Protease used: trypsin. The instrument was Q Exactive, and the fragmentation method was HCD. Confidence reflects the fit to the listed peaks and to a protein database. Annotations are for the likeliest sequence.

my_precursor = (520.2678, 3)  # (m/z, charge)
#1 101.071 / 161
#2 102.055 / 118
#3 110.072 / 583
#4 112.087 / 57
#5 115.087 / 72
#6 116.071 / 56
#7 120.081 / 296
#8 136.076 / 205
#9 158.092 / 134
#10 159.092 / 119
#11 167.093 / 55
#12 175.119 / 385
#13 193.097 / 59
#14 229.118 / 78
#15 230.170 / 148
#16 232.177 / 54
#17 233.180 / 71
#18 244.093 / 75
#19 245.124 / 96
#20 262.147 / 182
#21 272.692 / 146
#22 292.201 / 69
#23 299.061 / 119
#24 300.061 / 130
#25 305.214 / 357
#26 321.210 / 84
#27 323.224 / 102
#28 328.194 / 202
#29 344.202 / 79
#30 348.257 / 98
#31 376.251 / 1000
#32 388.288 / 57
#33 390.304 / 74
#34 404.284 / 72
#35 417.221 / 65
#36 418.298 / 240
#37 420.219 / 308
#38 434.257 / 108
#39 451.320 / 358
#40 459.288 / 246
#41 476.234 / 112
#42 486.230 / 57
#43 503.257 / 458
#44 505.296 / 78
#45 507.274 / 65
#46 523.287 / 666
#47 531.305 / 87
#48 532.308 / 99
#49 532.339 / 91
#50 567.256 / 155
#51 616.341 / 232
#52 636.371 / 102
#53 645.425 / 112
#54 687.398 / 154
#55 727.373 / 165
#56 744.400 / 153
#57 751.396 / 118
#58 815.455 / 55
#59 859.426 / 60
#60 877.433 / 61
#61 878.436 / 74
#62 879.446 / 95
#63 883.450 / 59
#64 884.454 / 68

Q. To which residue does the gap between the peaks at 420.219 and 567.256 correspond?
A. The step is 147.037; methionine (M) with oxidation has residue mass 147.035 and matches it.

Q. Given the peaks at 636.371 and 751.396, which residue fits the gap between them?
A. A residue mass of 115.027, that of aspartate (D), matches the observed gap of 115.025.

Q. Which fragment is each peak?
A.
175.119,y1
420.219,y4
567.256,y5
376.251,b1
523.287,b2
636.371,b3
751.396,b4
158.092,y1-NH3
245.124,y2-NH3
503.257,y5-CH4SO
616.341,y6-CH4SO
744.400,y7-CH4SO
859.426,y8-CH4SO
459.288,b2-CH4SO
687.398,b4-CH4SO
815.455,b5-CH4SO
348.257,a1
101.071,immonium Q
112.087,immonium R-NH3
305.214,tag ion

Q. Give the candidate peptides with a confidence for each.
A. [+304.2071]-AM[+15.9949]LDQLM[+15.9949]GTSR
Chance of being right: 99%